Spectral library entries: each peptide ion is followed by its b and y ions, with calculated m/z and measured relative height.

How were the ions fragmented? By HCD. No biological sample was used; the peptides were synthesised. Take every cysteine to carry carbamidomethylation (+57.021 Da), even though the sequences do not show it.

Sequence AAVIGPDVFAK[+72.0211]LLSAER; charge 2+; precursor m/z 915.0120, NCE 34
143.081 = 18% [b(2)+]
175.119 = 12% [y(1)+]
242.150 = 100% [b(3)+]
304.162 = 1% [y(2)+]
355.234 = 66% [b(4)+]
375.199 = 3% [y(3)+]
412.255 = 1% [b(5)+]
624.335 = 2% [b(7)+]
1474.790 = 21% [y(13)+]
1587.874 = 6% [y(14)+]

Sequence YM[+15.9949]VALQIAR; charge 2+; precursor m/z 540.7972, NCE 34
175.119 = 27% [y(1)+]
246.156 = 5% [y(2)+]
311.106 = 35% [b(2)+]
359.240 = 8% [y(3)+]
410.174 = 9% [b(3)+]
481.212 = 2% [b(4)+]
487.299 = 11% [y(4)+]
600.383 = 27% [y(5)+]
671.420 = 60% [y(6)+]
770.488 = 100% [y(7)+]
917.524 = 7% [y(8)+]

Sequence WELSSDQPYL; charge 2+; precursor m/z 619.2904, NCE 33
132.102 = 19% [y(1)+]
295.165 = 74% [y(2)+]
316.129 = 100% [b(2)+]
392.218 = 98% [y(3)+]
429.213 = 30% [b(3)+]
516.245 = 15% [b(4)+]
603.277 = 5% [b(5)+]
718.304 = 28% [b(6)+]
846.363 = 66% [b(7)+]

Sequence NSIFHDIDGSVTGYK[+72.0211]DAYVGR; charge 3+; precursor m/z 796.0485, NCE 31
175.119 = 25% [y(1)+]
202.082 = 6% [b(2)+]
232.140 = 20% [y(2)+]
300.150 = 4% [b(5)++]
315.166 = 6% [b(3)+]
331.209 = 15% [y(3)+]
414.206 = 11% [b(7)++]
440.730 = 22% [y(7)++]
494.272 = 15% [y(4)+]
522.261 = 11% [y(8)++]
565.309 = 43% [y(5)+]
599.294 = 3% [b(5)+]
601.296 = 8% [y(10)++]
680.336 = 100% [y(6)+]
714.321 = 11% [b(6)+]
780.370 = 2% [y(14)++]
827.405 = 8% [b(7)+]
880.452 = 55% [y(7)+]
894.426 = 4% [y(16)++]
942.432 = 12% [b(8)+]
999.453 = 1% [b(9)+]
1043.516 = 16% [y(8)+]
1086.485 = 15% [b(10)+]
1100.537 = 18% [y(9)+]
1185.553 = 7% [b(11)+]
1201.585 = 26% [y(10)+]
1343.623 = 1% [b(13)+]

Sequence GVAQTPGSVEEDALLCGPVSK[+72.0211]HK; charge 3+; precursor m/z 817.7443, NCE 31
147.113 = 100% [y(1)+]
157.097 = 87% [b(2)+]
228.134 = 54% [b(3)+]
356.193 = 4% [b(4)+]
412.735 = 3% [y(7)++]
457.241 = 18% [b(5)+]
484.288 = 5% [y(3)+]
571.320 = 18% [y(4)+]
611.315 = 8% [b(7)+]
670.388 = 18% [y(5)+]
767.441 = 30% [y(6)+]
824.462 = 69% [y(7)+]
920.959 = 12% [y(16)++]
926.458 = 2% [b(10)+]
1055.500 = 5% [b(11)+]

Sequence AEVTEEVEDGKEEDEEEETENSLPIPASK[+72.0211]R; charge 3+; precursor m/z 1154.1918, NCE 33
175.119 = 9% [y(1)+]
201.087 = 12% [b(2)+]
300.155 = 6% [b(3)+]
401.203 = 4% [b(4)+]
462.267 = 6% [y(3)+]
533.304 = 4% [y(4)+]
630.357 = 67% [y(5)+]
659.288 = 6% [b(6)+]
840.494 = 100% [y(7)+]
953.578 = 14% [y(8)+]
1040.610 = 8% [y(9)+]
1154.653 = 6% [y(10)+]
1689.697 = 5% [b(15)+]

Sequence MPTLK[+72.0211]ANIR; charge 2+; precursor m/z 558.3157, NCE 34
175.119 = 39% [y(1)+]
229.101 = 8% [b(2)+]
288.203 = 9% [y(2)+]
330.148 = 17% [b(3)+]
337.203 = 5% [y(5)++]
393.745 = 5% [y(6)++]
402.246 = 7% [y(3)+]
443.232 = 3% [b(4)+]
444.269 = 3% [y(7)++]
473.283 = 41% [y(4)+]
492.795 = 58% [y(8)++]
673.399 = 69% [y(5)+]
786.483 = 58% [y(6)+]
828.428 = 2% [b(7)+]
887.531 = 100% [y(7)+]
984.584 = 62% [y(8)+]

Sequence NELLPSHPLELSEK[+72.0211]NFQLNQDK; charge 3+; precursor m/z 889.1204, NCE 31
147.113 = 29% [y(1)+]
244.093 = 88% [b(2)+]
262.140 = 17% [y(2)+]
357.177 = 100% [b(3)+]
390.198 = 26% [y(3)+]
446.730 = 1% [y(7)++]
501.274 = 1% [b(9)++]
504.241 = 19% [y(4)+]
567.314 = 2% [b(5)+]
617.325 = 17% [y(5)+]
745.384 = 12% [y(6)+]
791.405 = 5% [b(7)+]
830.433 = 1% [b(14)++]
887.455 = 2% [b(15)++]
892.452 = 17% [y(7)+]
937.978 = 13% [y(15)++]
960.989 = 4% [b(16)++]
1006.495 = 27% [y(8)+]
1006.508 = 27% [y(16)++]
1050.024 = 2% [y(17)++]
1081.560 = 6% [b(18)++]
1098.550 = 31% [y(18)++]
1130.584 = 29% [b(10)+]
1138.582 = 1% [b(19)++]
1155.092 = 18% [y(19)++]
1211.634 = 6% [y(20)++]
1243.668 = 9% [b(11)+]
1335.654 = 4% [y(10)+]
1422.686 = 4% [y(11)+]
1459.743 = 2% [b(13)+]
1535.770 = 7% [y(12)+]
1664.813 = 6% [y(13)+]
1874.949 = 5% [y(15)+]

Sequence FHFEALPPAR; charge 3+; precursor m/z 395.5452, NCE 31
172.108 = 3% [y(3)++]
175.119 = 38% [y(1)+]
220.634 = 15% [y(4)++]
246.156 = 3% [y(2)+]
285.135 = 27% [b(2)+]
316.645 = 1% [b(5)++]
343.209 = 42% [y(3)+]
373.187 = 1% [b(6)++]
421.713 = 2% [b(7)++]
432.203 = 14% [b(3)+]
440.262 = 100% [y(4)+]
561.246 = 8% [b(4)+]
632.283 = 42% [b(5)+]
745.367 = 17% [b(6)+]